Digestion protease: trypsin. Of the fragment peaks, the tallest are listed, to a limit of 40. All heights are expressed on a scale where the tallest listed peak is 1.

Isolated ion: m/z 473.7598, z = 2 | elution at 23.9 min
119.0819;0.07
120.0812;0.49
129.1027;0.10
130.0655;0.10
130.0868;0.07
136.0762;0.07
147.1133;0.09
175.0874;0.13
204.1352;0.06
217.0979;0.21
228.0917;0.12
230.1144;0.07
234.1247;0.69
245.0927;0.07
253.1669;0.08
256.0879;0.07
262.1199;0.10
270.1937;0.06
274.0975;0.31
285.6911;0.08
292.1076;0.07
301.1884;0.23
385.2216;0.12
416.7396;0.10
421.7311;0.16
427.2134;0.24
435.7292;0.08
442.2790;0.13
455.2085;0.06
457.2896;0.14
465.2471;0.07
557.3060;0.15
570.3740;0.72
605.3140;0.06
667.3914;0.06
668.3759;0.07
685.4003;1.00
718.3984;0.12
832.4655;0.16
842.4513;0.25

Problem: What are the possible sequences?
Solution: NFDLRPGK
Estimated probability: 99%
Not ruled out: -

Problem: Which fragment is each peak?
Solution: 120.0812 F immonium | 129.1027 y_1-H2O | 130.0868 y_1-NH3 | 147.1133 y_1 | 204.1352 y_2 | 234.1247 a_2 | 245.0927 b_2-NH3 | 262.1199 b_2 | 270.1937 int(LR) | 285.6911 y_5++ | 301.1884 y_3 | 385.2216 int(DLR) | 416.7396 y_7++ | 457.2896 y_4 | 465.2471 parent-NH3++ | 570.3740 y_5 | 667.3914 y_6-H2O | 668.3759 y_6-NH3 | 685.4003 y_6 | 832.4655 y_7

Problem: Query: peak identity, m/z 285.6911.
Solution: The peak at m/z 285.6911 is the ion y_5++, which here means the last 5 residues (LRPGK), charge 2+.

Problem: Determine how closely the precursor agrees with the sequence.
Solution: The m/z calculates to 473.7589, so the error is +1.9 ppm.

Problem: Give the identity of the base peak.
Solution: m/z 685.4003, ion y_6, the last 6 residues (DLRPGK), charge 1+.

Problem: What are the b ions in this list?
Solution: b2.